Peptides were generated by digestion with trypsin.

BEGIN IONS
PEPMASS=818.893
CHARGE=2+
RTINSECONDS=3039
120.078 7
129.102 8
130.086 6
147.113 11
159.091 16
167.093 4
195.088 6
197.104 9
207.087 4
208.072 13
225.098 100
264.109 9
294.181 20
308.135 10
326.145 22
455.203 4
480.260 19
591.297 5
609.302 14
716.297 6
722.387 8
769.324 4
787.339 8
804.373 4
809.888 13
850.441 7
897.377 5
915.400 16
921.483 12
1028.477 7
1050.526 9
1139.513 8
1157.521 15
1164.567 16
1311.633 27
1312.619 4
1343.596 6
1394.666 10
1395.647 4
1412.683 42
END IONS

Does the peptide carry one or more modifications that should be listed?
No modification to report.

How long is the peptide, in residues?
13 amino acid residues.

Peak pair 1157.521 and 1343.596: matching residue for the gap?
Gap 186.075: tryptophan (W), residue mass 186.079.

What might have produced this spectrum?
SHTFNEAQIEWFK
Confidence: very strong

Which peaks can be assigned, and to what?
{"b2": 225.098, "y11": 1412.683, "y10": 1311.633, "b3": 326.145, "y2": 294.181, "y3": 480.260, "b8": 915.400, "Imm-W": 159.091, "y9": 1164.567, "b10": 1157.521, "y4": 609.302, "precursor-H2O^2+": 809.888, "y7": 921.483, "y1": 147.113, "b3-H2O": 308.135, "y11-H2O": 1394.666, "a2": 197.104, "y8": 1050.526, "y5": 722.387, "y1-H2O": 129.102, "b7": 787.339, "b10-H2O": 1139.513, "b9": 1028.477, "Imm-F": 120.078, "y6": 850.441, "b11": 1343.596, "y1-NH3": 130.086, "b6": 716.297, "b8-H2O": 897.377, "y4-H2O": 591.297, "b7-H2O": 769.324, "b4-H2O": 455.203, "b2-H2O": 207.087, "y11-NH3": 1395.647}

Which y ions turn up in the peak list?
y1, y2, y3, y4, y5, y6, y7, y8, y9, y10 and y11.

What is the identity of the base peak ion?
The ion at m/z 225.098 is b2, corresponding to the first 2 residues (SH), charge 1+.

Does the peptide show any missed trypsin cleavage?
Missed sites: 0.